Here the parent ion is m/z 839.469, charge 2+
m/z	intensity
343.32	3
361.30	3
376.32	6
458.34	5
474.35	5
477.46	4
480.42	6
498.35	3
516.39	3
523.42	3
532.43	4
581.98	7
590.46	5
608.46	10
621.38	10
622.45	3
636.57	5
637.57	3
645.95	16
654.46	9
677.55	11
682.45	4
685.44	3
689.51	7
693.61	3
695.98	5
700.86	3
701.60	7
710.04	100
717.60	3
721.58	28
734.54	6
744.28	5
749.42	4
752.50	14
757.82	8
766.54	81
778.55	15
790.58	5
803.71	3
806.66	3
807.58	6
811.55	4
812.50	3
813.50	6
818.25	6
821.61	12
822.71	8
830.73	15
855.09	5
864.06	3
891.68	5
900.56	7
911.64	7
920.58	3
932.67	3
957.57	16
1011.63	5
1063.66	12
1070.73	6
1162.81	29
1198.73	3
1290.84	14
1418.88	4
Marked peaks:
* 343.32 = b1+
* 480.42 = b2+
* 498.35 = y4-H2O+
* 516.39 = y4+
* 590.46 = b3-H2O+
* 608.46 = b3+
* 645.95 = b10++
* 693.61 = a4+
* 710.04 = b11++
* 721.58 = b4+
* 766.54 = b12++
* 778.55 = b5+
* 830.73 = precursor-H2O++
* 900.56 = y8+
* 932.67 = b7+
* 957.57 = y9+
* 1063.66 = b8+
* 1070.73 = y10+
* 1162.81 = b9+
* 1198.73 = y11+
* 1290.84 = b10+
* 1418.88 = b11+
Candidates, best first:
1) [TMT6plex]-IHQIGPGMVQQIQ | 99%
PTMs: a TMT 6/10/11-plex tag on the N-terminus | Chemical formula: C71[13C]4H125N20[15N]O20S | Monoisotopic mass: 1676.9235 Da | Intensity explained: 63% | Cleavages seen: 11 of 12 | Protein match: DnaJ homolog subfamily A member 1 (DNAJA1, P31689) | Taxon: Homo sapiens | Observed mass: 1676.923 Da | Residues whose order the peaks leave open: P6-G7

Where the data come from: Sample origin: Homo sapiens. Sample conditions: run type: fraction series; strain: Jurkat; material: cells; health: T-cell acute lymphoblastic leukemia cell line; time: 4 hours; tmt channels: vehicle (DMSO) x3, ALV1 1 µM, ALV2 1 µM; fraction: 16. Protease used: trypsin. Fragment spectra were generated by CID and measured on Orbitrap Fusion Lumos. Fragment tolerance: 0.5 m/z.